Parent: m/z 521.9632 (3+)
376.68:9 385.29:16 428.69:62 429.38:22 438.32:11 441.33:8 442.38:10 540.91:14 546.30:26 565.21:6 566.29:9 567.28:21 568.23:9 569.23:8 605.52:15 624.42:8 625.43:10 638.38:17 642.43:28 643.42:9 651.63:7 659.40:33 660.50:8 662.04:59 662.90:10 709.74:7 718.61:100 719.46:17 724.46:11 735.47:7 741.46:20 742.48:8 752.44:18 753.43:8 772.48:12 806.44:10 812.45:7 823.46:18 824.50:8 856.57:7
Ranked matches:
1) KLIESAVANAEYKK [99%]
PTMs: none; Molecular formula: C70H118N18O22; Monoisotopic mass: 1562.8668 Da; Source protein: Large ribosomal subunit protein uL22 (rplV, Q6MJ19); Protein's organism: Bdellovibrio bacteriovorus; Residues the ladder does not order: S5-A6, Y12-K14
Peak annotations:
mz,ion
376.68,y6++
438.32,y3
540.91,y10++
567.28,y4
568.23,y4 13C
605.52,y11++
624.42,b6-H2O
638.38,y5
642.43,b6
643.42,b6 13C
662.04,y12++
718.61,y13++
735.47,y6-NH3
741.46,b7
742.48,b7 13C
752.44,y6
753.43,y6 13C
806.44,y7-NH3
812.45,b8
823.46,y7
824.50,y7 13C

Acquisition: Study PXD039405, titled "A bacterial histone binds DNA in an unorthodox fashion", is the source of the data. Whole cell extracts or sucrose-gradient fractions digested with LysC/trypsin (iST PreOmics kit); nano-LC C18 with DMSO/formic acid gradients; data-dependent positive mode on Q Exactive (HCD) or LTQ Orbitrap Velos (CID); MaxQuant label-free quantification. The sample: organism: Bdellovibrio bacteriovorus; material: cells; extract: sucrose gradient top fraction (soluble cytosolic proteins); method: LTQ Orbitrap Velos, CID, 120 min stepped gradient. Protease for the digest: trypsin. Fragmentation used: CID. Expect fragment mass errors of up to 0.5 m/z.